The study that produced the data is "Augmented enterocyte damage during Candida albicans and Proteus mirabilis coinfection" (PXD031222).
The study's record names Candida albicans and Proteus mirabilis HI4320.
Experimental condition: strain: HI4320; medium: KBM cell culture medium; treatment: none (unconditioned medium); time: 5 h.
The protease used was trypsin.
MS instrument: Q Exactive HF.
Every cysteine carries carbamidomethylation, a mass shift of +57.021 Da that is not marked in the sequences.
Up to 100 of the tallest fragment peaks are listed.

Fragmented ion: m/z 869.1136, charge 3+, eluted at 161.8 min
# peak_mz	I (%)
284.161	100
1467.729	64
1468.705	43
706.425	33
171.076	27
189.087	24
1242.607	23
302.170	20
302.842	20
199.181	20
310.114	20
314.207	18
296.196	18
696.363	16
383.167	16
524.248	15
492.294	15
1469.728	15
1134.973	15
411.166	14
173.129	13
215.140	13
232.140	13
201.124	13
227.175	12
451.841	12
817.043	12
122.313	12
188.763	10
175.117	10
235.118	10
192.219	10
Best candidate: STLLSLITGDHPQGYSNDLTLFGR
Confidence in the match: good
Alternative assignments: none close
Elemental formula: C115H181N31O38; Theoretical neutral mass: 2604.3184 Da; Error: +0.2 ppm; From protein: Molybdenum transport ATP-binding protein (Photorepair protein) (modF, B4EST1); Protein positions: 300-323; Stretches of unproven order: S1-T2, L4-H11, P12-Q13, G14-D18, L19-T20, L21-F22
Annotation: b2-H2O = 171.076, int. LS-CO = 173.129, y1 = 175.117, b2 = 189.087, int. LL-CO = 199.181, int. LS = 201.124, int. TL = 215.140, int. LL = 227.175, y2 = 232.140, int. HP = 235.118, b3-H2O = 284.161, int. LLS-H2O = 296.196, b3 = 302.170, int. GDH = 310.114, int. LLS = 314.207, y4 = 492.294, y6 = 706.425, y11 = 1242.607, y13 = 1467.729